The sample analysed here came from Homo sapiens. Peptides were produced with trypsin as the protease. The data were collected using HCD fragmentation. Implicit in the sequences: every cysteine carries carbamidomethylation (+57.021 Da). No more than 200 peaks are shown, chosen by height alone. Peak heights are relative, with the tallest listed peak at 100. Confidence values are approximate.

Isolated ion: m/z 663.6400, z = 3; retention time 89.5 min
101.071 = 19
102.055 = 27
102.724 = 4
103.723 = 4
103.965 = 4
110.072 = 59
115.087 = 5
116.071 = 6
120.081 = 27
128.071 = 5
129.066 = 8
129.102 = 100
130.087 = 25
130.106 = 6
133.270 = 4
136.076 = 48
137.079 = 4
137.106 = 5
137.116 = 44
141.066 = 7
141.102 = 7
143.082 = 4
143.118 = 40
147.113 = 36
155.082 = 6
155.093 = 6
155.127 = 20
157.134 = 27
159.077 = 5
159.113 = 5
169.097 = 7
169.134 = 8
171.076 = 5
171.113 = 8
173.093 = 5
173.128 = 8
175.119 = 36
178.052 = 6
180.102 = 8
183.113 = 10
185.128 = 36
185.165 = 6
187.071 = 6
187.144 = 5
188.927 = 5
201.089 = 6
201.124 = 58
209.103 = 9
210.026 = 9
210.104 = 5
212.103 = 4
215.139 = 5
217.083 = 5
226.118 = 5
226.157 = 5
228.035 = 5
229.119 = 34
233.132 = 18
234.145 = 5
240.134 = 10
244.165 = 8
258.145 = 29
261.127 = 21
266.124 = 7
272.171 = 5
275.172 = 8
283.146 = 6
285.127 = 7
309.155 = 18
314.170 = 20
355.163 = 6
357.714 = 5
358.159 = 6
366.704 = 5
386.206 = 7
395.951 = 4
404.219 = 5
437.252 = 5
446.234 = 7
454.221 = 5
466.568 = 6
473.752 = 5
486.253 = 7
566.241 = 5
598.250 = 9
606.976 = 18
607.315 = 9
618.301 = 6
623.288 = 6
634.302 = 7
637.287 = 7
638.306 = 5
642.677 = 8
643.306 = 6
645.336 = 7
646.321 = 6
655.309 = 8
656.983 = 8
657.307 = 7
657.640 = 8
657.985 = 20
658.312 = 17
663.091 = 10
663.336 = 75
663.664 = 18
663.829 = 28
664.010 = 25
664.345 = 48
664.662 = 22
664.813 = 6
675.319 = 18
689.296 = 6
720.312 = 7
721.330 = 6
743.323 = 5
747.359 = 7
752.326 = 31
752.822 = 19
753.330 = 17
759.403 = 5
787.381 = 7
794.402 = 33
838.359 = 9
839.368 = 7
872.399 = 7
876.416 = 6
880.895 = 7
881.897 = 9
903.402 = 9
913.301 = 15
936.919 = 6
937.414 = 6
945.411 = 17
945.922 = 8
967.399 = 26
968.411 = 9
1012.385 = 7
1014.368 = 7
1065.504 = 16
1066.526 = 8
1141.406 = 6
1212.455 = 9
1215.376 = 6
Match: VEEKPPNPMEGM[+15.9949]TEEQK (99%)
PTMs: oxidation on M12; Precursor error: +5.8 ppm; Explained intensity: 32%; Backbone bonds with an ion: 12 of 16; Protein: Chaperone Ric-8A (RIC8A, Q9NPQ8); Position in protein: 460-476; Precursor neutral mass: 1987.898 Da
Fragment matches:
129.102,y1-H2O+
201.124,a2+
147.113,y1+
229.119,b2+
794.402,b7+
752.326,y13++
258.145,y2-NH3+
102.055,E immonium
967.399,y8+
130.087,y1-NH3+
752.822,y13++ isotope
101.071,Q immonium
309.155,internal PPN
945.411,y16++
753.330,y13++ 2nd isotope
598.250,y10++
838.359,y7+
903.402,y8-CH4SO+
275.172,y2+
880.895,y15++
386.206,y3-H2O+
839.368,y7+ isotope
486.253,b4+
634.302,y5+
720.312,b13-NH3++
446.234,b8++
130.106,y1-H2O+ isotope
358.159,b3+
743.323,y13-H2O++
404.219,y3+
437.252,internal KPPN